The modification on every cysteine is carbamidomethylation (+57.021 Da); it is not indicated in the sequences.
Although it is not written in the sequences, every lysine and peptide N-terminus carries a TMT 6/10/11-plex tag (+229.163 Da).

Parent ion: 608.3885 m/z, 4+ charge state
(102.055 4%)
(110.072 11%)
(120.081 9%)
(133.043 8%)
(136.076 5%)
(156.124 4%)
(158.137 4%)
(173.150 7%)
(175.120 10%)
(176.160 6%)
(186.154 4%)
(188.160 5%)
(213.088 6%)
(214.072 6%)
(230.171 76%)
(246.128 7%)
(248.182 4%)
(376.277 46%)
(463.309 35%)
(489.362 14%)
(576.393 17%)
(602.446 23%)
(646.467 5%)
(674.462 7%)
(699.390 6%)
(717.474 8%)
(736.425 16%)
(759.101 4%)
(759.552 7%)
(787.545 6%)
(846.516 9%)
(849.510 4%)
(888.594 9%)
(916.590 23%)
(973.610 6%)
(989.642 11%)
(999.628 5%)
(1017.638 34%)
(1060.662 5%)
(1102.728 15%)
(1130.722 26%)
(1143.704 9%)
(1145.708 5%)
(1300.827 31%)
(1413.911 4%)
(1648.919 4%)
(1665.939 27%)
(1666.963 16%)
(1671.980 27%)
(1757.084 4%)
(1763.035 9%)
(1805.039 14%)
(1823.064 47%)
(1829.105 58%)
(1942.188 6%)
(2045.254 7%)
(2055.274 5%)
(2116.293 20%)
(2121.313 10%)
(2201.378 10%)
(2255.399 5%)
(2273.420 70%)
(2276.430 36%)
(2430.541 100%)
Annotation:
376.277 y1 +K
489.362 y2 +I
602.446 y3 +L
717.474 y4 +D
846.516 y5 +E
1300.827 y7 +PK
1413.911 y8 +L
1757.084 y11 +LET
674.462 b2 +SK
787.545 b3 +L
916.590 b4 +E
1017.638 b5 +T
1130.722 b6 +L
1829.105 b10
1942.188 b11 +L
2055.274 b12 +I
999.628 b5-H2O
646.467 a2
759.552 a3
888.594 a4
989.642 a5
1102.728 a6
2430.541 parent
699.390 int. PKED
102.055 imm. E
230.171 cleaved tag
Best hit: SKLETLPKEDLIK
ID confidence: firm, 99%
Molecular formula: C100[13C]16H200N20[15N]4O30 | Mass error: -1.3 ppm | Bonds covered: 10 of 12 | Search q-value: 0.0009 | Source protein: GRIP and coiled-coil domain-containing protein 2 (GCC2, Q8IWJ2) | Residues: 20-32 | Order not shown by the fragments: S1-K2, P7-K8

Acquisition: The analysed material came from Homo sapiens. Experimental condition: strain: iPSC line with NKX2-1 GFP and SFTPC tdTomato reporters; material: iPSC-derived alveolar epithelial type 2 cells; genotype: doxycycline-inducible KRAS G12D in AAVS1; extract: whole proteome; tmt mix: doxycycline vs vehicle. Enzyme used for proteolysis: trypsin. Measurements were performed with Q Exactive HF-X as the instrument. Where isotope peaks gave a fragment's charge, it was converted to its singly charged m/z.